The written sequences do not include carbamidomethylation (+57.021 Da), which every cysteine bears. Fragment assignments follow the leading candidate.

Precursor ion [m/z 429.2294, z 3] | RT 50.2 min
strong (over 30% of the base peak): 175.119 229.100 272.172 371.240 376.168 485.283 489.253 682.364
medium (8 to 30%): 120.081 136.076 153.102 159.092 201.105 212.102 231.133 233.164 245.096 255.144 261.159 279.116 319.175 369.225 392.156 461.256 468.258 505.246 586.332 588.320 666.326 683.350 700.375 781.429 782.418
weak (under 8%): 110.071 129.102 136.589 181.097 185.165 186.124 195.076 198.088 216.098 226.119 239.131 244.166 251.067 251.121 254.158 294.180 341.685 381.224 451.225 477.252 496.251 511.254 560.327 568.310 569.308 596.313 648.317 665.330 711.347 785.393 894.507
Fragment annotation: none made
Peptide call: no reliable match

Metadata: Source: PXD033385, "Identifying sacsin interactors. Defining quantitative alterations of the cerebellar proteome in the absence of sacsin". The study covers Homo sapiens and Mus musculus. Sample details: strain: C57BL/6; material: cerebellum; genotype: wild type; extract: whole tissue lysate (8 M urea); method: Orbitrap Exploris 480. Digestion of the proteins employed trypsin. The method of fragmentation was HCD.